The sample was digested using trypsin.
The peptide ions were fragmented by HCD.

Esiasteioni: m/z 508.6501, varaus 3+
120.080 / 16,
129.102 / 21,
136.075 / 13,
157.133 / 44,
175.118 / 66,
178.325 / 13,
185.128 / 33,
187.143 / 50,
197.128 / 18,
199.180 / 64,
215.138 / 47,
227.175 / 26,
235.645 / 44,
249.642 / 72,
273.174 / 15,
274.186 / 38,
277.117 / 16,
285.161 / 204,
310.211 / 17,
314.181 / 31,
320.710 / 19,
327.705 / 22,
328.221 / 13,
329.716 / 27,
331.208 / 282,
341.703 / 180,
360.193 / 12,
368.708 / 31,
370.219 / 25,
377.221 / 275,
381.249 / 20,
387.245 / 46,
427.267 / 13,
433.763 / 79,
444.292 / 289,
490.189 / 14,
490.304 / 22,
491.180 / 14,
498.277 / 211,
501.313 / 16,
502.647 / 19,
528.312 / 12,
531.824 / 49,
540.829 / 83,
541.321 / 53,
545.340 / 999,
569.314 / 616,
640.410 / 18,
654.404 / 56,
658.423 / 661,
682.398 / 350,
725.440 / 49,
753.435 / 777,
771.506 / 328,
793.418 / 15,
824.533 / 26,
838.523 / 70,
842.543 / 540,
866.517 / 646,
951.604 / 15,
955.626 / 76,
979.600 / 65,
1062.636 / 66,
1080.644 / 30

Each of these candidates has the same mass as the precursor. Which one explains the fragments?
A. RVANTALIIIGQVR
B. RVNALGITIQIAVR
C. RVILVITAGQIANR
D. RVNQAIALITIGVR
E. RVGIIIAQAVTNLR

Selected: D, RVNQAIALITIGVR. Matched b and y ions stand at 2 for A, 3 for B, 2 for C, 26 for D and 1 for E.

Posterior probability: 99%
Explained peaks: 545.340 y5; 753.435 b7; 658.423 y6; 866.517 b8; 569.314 b5; 842.543 y8; 682.398 b6; 771.506 y7; 444.292 y4; 331.208 y3; 377.221 b7^2; 498.277 b4; 285.161 b5^2; 341.703 b6^2; 540.829 b10^2; 433.763 b8^2; 955.626 y9; 249.642 b4^2; 838.523 a8; 1062.636 b10-H2O; 175.118 y1; 979.600 b9; 199.180 int LI-CO; 654.404 a6; 541.321 a5; 187.143 int IT-CO; 725.440 a7; 531.824 b10-H2O^2; 215.138 int IT; 157.133 int AI-CO; 274.186 y2; 185.128 int AI; 314.181 y3-NH3; 368.708 b7-NH3^2; 1080.644 b10; 329.716 y6^2; 824.533 y8-H2O; 227.175 int LI; 370.219 b3; 490.304 b9^2; 320.710 y6-H2O^2; 502.647 p-H2O^3; 197.128 int IT-H2O; 640.410 y6-H2O; 310.211 int LIT-H2O; 120.080 b2-NH3^2; 273.174 y5^2; 951.604 a9; 328.221 int LIT; 427.267 y4-NH3; 528.312 y5-NH3